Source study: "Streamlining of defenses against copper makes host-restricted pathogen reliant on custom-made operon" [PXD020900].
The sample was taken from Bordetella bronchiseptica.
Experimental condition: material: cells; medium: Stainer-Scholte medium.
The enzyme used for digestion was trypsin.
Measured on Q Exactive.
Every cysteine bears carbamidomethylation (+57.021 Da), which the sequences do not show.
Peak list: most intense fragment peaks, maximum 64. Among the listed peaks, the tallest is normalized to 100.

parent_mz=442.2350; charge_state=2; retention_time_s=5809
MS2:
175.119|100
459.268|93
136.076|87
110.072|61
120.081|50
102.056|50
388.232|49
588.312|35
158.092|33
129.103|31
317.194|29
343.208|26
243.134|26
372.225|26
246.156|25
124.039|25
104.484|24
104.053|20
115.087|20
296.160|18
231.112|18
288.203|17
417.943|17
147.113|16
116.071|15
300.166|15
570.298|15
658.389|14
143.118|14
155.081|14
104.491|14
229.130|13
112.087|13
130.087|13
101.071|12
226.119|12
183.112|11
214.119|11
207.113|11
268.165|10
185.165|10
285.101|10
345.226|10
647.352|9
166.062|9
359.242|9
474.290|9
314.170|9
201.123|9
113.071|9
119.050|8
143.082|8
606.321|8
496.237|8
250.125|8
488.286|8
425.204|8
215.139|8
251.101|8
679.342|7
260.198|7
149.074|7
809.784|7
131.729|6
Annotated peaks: y1 175.119, y2 246.156, y3 317.194, y4 388.232, y5 459.268, y6 588.312, b3 296.160, b4 425.204, b5 496.237, y1-17 158.092, y2-17 229.130, y3-17 300.166, y6-18 570.298, a2 155.081, a3 268.165, int AAA 214.119, int ALE 314.170, imm(Q) 101.071, imm(E) 102.056, imm(R-17) 112.087
Best hit: (pyro)-QALEAAAAR (confident, 99%)
PTMs: cyclisation to pyroglutamate on the N-terminus; Molecular formula: C37H62N12O13; Monoisotopic mass: 882.4559 Da; Protein: Histidinol dehydrogenase (hisD, Q7WDY4); Location: 95-103; Protein's organism: Bordetella bronchiseptica; Precursor neutral mass: 882.455 Da